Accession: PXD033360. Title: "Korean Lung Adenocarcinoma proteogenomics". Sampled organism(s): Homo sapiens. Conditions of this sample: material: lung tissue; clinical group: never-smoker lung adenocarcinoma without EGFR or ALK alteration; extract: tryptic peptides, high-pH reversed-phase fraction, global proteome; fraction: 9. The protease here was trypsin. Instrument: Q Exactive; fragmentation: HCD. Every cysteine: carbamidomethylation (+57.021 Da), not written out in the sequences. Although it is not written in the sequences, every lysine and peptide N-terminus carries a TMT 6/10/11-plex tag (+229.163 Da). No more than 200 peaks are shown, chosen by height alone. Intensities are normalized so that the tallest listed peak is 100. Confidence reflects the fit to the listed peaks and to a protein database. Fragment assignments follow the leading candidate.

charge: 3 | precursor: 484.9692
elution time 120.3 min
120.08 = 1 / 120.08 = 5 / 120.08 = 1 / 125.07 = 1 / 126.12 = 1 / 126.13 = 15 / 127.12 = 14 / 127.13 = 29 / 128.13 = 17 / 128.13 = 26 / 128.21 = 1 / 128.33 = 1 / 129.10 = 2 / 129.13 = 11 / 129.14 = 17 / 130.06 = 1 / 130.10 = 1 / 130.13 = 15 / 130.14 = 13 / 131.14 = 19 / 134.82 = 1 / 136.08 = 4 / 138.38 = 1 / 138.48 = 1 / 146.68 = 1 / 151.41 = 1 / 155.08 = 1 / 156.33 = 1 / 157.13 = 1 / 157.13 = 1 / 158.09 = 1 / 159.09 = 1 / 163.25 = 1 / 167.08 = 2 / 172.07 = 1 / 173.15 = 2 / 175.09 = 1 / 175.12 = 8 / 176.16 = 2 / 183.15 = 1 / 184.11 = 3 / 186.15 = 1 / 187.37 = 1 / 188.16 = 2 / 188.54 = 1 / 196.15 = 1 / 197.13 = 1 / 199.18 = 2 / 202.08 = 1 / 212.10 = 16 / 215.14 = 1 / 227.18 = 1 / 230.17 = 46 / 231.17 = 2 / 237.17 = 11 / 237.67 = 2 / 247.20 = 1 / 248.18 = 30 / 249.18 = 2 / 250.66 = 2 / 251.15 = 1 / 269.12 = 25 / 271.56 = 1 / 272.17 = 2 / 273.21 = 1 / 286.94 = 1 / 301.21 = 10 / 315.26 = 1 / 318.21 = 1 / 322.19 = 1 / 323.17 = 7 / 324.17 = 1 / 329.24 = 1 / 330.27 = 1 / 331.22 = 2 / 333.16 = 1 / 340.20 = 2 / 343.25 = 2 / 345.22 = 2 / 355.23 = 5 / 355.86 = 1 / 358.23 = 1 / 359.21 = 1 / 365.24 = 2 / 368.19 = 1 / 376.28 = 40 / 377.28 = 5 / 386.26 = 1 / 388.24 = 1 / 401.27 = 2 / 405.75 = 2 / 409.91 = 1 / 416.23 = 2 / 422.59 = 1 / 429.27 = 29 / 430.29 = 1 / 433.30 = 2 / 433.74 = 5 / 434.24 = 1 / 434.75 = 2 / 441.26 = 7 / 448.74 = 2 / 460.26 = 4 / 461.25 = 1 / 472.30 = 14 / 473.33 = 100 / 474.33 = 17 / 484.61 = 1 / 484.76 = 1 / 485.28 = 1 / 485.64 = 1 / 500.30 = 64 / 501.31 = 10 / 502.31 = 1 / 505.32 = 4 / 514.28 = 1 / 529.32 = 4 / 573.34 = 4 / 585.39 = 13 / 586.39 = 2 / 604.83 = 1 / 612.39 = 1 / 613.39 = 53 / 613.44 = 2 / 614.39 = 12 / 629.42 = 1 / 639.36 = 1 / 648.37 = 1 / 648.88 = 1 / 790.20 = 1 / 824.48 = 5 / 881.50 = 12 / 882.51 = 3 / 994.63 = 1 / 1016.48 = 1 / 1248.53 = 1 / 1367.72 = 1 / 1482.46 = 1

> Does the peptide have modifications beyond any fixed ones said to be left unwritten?
The answer is no.

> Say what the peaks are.
y(2) at 473.33; b(3) at 500.30; b(4) at 613.39; cleaved tag at 230.17; y(1) at 376.28; reporter ion at 127.13; b(2) at 429.27; reporter ion at 128.13; internal PNG at 269.12; reporter ion at 131.14; y(2) isotope at 474.33; reporter ion at 129.14; reporter ion at 128.13; internal PN at 212.10; reporter ion at 126.13; reporter ion at 130.13; reporter ion at 127.12; a(3) at 472.30; reporter ion at 130.14; a(4) at 585.39; b(4) isotope at 614.39; b(7) at 881.50; reporter ion at 129.13; y(2)^2+ at 237.17; b(3) isotope at 501.31; b(1) at 301.21; y(1) isotope at 377.28; b(6) at 824.48; internal PN-CO at 184.11; b(7) isotope at 882.51; a(4) isotope at 586.39; y(2)^2+ isotope at 237.67; a(2) at 401.27; cleaved tag isotope at 231.17; a(1) at 273.21; internal NG at 172.07; internal PNGV at 368.19; y(4) at 629.42; y(4)-NH3 at 612.39; internal VP at 197.13; b(3) 2nd isotope at 502.31; reporter ion at 126.12

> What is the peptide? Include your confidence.
1. AQALPNGVPK 0.99

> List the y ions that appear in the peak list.
y1, y2 and y4.